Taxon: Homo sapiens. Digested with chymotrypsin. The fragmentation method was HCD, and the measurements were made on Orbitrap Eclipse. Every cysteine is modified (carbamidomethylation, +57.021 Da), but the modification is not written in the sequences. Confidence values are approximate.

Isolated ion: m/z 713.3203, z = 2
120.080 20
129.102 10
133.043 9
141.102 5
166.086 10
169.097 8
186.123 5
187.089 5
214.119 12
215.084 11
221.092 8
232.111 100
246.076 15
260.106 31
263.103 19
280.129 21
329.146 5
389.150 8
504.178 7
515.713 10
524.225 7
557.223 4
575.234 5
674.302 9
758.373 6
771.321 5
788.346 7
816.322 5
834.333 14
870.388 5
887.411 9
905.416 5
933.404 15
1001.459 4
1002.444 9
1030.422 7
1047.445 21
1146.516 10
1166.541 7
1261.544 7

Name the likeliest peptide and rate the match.
CVEDSKDVNVNF (secure)

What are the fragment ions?
a2 232.111, b2 260.106, b9 1047.445, y2 280.129, imm F 120.080, y2-17 263.103, b8 933.404, b7 834.333, internal VN 214.119, y1 166.086, b9-17^2 515.713, b10 1146.516, a1 133.043, b3 389.150, y10 1166.541, b9-17 1030.422, b9^2 524.225, b4 504.178, internal DVN 329.146, internal VN-28 186.123, b7-18 816.322